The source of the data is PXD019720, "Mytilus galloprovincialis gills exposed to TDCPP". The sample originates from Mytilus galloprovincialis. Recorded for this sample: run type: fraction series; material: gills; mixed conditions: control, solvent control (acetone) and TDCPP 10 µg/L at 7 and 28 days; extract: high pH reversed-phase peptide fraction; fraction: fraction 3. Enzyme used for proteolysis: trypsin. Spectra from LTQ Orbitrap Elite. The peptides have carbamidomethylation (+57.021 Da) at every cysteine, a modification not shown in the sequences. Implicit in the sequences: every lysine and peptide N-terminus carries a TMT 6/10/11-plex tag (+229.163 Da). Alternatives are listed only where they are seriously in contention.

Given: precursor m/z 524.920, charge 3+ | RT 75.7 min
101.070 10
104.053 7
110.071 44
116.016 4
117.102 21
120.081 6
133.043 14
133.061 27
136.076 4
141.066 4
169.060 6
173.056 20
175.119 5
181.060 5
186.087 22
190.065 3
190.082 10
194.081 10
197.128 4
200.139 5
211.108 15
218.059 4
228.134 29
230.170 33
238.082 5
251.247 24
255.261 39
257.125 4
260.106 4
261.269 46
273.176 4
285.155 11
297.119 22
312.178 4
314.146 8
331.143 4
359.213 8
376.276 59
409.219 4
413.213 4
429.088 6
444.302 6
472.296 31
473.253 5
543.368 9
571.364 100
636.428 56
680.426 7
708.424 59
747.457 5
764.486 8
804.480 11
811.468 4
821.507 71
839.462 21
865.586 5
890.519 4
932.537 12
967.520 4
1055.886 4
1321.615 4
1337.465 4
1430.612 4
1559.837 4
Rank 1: EIVHMQAGQCGN [0.99]
Mods: only the fixed ones
Molecular formula: C61[13C]4H106N19[15N]O21S2
Share of listed intensity explained: 42%
Backbone bonds with an ion: 8 of 11
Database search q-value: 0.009
Measured neutral mass: 1571.738 Da
Cleavage: one end was not made by the enzyme
Annotation: {"b3": 571.364, "b4": 708.424, "imm(H)": 110.071, "cleaved tag": 230.170, "b2": 472.296, "y1": 133.061, "b5": 839.462, "y2-NH3": 173.056, "imm(C(cam))": 133.043, "y2": 190.082, "imm(Q)": 101.070, "a3": 543.368, "b1": 359.213, "a4": 680.426, "imm(M)": 104.053, "a2": 444.302, "a5": 811.468, "b6": 967.520, "internal-QAG": 257.125, "internal-MQA": 331.143}